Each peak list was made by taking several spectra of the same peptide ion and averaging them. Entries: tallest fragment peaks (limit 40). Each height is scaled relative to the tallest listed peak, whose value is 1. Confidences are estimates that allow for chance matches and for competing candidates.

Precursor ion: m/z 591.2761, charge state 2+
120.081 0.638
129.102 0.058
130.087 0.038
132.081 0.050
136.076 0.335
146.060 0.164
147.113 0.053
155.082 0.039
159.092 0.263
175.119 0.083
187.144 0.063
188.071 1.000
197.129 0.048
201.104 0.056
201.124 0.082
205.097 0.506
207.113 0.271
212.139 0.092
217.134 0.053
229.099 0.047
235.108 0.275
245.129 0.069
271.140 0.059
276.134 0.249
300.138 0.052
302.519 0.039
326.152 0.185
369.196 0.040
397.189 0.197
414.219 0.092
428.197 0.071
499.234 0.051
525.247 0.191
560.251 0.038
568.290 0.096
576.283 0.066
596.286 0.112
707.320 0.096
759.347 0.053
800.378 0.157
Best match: YAFPPMAQAW - very strong, 99%
Elemental formula: C58H76N12O13S | Theoretical neutral mass: 1180.5376 Da | Cleavages seen: 6 of 9
Matched peaks: 120.081 [imm(F)]; 136.076 [imm(Y)]; 159.092 [imm(W)]; 201.104 [int(PM-28)]; 205.097 [y1]; 207.113 [a2]; 217.134 [int(FP-28)]; 229.099 [int(PM)]; 235.108 [b2]; 245.129 [int(FP)]; 271.140 [int(AQA)]; 276.134 [y2]; 300.138 [int(PMA)]; 326.152 [int(PPM)]; 397.189 [int(PPMA)]; 428.197 [int(PMAQ)]; 499.234 [int(PMAQA)]; 525.247 [int(PPMAQ)]; 576.283 [b5]; 596.286 [int(PPMAQA)]; 707.320 [b6]; 800.378 [y7]

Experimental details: Sample origin: Escherichia coli. Fragmentation technique: HCD.